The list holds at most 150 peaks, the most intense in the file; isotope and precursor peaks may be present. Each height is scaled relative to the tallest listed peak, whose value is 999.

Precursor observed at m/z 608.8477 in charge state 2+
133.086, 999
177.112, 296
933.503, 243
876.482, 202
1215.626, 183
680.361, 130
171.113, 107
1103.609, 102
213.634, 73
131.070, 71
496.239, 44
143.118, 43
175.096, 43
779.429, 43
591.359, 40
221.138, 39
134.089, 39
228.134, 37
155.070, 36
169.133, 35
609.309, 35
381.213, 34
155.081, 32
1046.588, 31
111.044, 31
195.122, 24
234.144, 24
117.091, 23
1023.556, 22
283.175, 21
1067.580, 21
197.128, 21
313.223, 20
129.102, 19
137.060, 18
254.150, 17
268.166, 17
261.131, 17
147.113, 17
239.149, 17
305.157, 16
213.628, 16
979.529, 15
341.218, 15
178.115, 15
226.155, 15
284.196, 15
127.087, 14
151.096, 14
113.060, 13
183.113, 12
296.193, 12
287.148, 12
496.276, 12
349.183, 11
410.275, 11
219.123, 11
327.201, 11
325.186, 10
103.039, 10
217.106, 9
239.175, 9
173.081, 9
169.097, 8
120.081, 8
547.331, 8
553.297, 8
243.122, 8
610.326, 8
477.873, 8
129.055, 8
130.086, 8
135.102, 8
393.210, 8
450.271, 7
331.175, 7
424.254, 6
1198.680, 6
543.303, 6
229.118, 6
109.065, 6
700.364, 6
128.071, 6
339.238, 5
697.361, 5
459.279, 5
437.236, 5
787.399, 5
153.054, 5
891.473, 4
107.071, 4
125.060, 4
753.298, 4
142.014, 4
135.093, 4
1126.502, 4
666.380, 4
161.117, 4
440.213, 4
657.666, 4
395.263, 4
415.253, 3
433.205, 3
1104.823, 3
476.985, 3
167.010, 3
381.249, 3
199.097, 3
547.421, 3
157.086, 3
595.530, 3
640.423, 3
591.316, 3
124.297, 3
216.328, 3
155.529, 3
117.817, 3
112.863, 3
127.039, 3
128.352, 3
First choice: IGLGPVALDFSK
How sure: 99%
Calculated monoisotopic mass: 1215.6863 Da; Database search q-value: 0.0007; Source protein: Sll0272 protein (sll0272, P74394); Location: 57-68; Taxon: Synechocystis sp.; Measured neutral mass: 1215.681 Da; Residues whose order the peaks leave open: A7-L8
Marked peaks: {"933.503": "y9", "876.482": "y8", "680.361": "y6", "171.113": "b2", "1103.609": "y11", "496.239": "y4", "143.118": "a2", "779.429": "y7", "228.134": "int GLG", "381.213": "y3", "1046.588": "y10", "234.144": "y2", "313.223": "a4", "129.102": "y1-H2O", "254.150": "int GPV", "268.166": "int LGP", "147.113": "y1", "341.218": "b4", "284.196": "b3", "496.276": "int PVALD", "325.186": "int GLGP", "120.081": "imm F", "130.086": "y1-NH3", "543.303": "y11-H2O^2", "381.249": "int PVAL", "591.316": "y5-H2O"}

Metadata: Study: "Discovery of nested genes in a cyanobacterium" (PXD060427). Organism of origin: Synechocystis sp. PCC 6803. The sample: strain: PCC 6803 wild type; material: cells; genotype: wild type carrying rhamnose-inducible FLAG-tagged protein plasmid; medium: CD medium, high-density cultivation; time: 24 h after rhamnose induction; extract: anti-FLAG co-immunoprecipitation eluate. The digesting enzyme was trypsin. Instrument | Q Exactive HF. Fragments with a clear isotope pattern were recalculated as singly charged ions.